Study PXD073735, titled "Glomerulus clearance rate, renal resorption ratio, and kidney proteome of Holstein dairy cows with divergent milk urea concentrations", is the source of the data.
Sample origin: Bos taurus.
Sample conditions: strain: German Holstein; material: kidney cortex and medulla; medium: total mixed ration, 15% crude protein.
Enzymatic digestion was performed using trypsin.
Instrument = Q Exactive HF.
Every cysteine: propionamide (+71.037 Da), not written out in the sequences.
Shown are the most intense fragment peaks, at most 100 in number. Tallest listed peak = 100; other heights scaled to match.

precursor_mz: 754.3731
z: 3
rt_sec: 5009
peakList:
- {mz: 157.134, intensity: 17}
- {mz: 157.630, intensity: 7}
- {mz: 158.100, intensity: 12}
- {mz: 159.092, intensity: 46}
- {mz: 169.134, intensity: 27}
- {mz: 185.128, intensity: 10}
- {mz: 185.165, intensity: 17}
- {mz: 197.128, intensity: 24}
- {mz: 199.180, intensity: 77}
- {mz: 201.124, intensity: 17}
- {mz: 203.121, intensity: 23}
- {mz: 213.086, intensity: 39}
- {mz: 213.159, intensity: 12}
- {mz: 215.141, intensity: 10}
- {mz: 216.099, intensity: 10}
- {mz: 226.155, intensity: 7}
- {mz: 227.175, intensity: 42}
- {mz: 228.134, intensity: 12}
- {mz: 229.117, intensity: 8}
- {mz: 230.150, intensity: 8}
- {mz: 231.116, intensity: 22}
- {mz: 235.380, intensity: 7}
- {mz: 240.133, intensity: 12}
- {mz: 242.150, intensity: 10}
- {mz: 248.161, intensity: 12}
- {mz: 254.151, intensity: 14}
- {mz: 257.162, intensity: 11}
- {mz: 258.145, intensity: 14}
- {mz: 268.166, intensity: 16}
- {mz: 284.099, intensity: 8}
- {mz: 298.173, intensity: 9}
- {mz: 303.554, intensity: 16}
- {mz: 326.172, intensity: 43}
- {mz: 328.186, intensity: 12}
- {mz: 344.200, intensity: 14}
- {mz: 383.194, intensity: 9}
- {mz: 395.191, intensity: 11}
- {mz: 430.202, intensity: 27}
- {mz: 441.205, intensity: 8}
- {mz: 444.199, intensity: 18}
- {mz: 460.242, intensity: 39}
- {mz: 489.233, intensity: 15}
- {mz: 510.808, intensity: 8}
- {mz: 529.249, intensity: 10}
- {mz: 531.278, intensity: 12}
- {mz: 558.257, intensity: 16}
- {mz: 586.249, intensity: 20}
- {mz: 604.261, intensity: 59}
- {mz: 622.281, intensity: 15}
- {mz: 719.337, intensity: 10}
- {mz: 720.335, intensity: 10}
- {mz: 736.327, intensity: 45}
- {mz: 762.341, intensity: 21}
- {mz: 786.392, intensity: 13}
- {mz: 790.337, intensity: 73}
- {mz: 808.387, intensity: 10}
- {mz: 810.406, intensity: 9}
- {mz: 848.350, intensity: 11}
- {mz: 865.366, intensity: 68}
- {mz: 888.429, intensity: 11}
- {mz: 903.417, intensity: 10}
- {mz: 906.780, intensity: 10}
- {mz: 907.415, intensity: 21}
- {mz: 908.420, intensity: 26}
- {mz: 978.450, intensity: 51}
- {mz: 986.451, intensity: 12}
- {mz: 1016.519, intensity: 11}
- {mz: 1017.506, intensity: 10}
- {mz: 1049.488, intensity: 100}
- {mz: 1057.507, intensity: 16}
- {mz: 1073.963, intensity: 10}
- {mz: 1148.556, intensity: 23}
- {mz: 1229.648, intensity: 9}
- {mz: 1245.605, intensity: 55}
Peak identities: {"y4": 622.281, "y5": 736.327, "y6": 865.366, "y7": 978.450, "y8": 1049.488, "y9": 1148.556, "y10": 1245.605, "b2": 227.175, "y2-H2O": 257.162, "y2-NH3": 258.145, "y14-NH3^2": 903.417, "a2": 199.180, "int(AL-CO)": 157.134, "int(PV-CO)": 169.134, "int(AL)": 185.128, "int(PV)": 197.128, "int(DI-CO)": 201.124, "int(PD)": 213.086, "int(DI)": 229.117, "int(PVA)": 268.166, "int(LPD)": 326.172, "int(PDIY)": 489.233, "int(PDIYD)": 604.261, "int(PDIYDW)": 790.337, "W immonium": 159.092}
Sequences that fit:
1. LLPDIYDWPVALENW(+31.99)EQK (confidence 0.40)
2. something unlisted (confidence 0.60)
Neutral mass: 2260.097 Da